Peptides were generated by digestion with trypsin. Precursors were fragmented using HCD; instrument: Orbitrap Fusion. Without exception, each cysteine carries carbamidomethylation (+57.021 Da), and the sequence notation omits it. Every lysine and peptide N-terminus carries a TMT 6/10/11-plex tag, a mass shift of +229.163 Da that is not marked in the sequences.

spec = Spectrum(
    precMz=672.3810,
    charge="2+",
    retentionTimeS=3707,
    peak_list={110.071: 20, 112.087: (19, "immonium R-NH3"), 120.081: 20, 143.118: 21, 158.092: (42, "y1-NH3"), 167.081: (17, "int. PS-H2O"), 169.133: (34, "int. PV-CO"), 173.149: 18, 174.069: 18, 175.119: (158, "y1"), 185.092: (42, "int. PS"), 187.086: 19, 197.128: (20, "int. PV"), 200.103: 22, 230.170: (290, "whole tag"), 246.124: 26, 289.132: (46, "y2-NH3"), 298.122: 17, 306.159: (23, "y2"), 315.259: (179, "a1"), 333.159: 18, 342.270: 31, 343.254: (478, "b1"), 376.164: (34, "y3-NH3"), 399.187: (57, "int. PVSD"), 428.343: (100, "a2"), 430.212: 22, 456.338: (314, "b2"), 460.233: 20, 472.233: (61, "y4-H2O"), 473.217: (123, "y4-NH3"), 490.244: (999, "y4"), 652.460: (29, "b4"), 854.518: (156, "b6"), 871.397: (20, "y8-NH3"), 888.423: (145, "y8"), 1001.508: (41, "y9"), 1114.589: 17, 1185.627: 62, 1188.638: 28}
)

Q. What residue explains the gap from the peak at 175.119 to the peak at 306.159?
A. The spacing of 131.040 matches methionine (M), whose residue mass is 131.040.

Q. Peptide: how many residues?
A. It has 10 residues.

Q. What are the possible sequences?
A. LIPVSDPSMR
Probability correct: 99%

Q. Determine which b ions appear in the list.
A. b1, b2, b4 and b6.

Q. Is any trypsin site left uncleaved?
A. No.

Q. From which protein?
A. Titin (sls, Q9I7U4), residues 1581 to 1590.

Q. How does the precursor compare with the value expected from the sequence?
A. The m/z calculates to 672.3814, so the error is -0.5 ppm.